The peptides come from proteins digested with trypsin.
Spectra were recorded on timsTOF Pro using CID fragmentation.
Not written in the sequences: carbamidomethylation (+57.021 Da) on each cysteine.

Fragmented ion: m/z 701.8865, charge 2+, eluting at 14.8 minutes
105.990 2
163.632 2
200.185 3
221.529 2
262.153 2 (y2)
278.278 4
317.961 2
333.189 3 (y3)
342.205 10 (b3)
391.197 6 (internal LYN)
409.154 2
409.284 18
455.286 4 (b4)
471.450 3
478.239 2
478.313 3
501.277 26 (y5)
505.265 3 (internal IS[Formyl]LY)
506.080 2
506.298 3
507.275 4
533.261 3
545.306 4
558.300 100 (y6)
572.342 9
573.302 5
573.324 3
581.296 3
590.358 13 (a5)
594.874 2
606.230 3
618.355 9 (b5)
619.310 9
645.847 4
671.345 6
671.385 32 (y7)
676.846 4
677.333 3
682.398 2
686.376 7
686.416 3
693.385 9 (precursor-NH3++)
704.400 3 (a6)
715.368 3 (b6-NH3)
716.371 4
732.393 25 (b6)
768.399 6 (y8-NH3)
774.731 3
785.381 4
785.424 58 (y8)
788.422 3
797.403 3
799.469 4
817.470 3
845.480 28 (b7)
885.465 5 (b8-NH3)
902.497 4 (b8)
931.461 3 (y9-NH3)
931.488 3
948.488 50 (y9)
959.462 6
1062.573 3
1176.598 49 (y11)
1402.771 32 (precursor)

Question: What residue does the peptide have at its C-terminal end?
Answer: Arginine [R].

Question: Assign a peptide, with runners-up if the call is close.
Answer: IIS[Formyl]LYNIGPAASR
Confidence: 0.90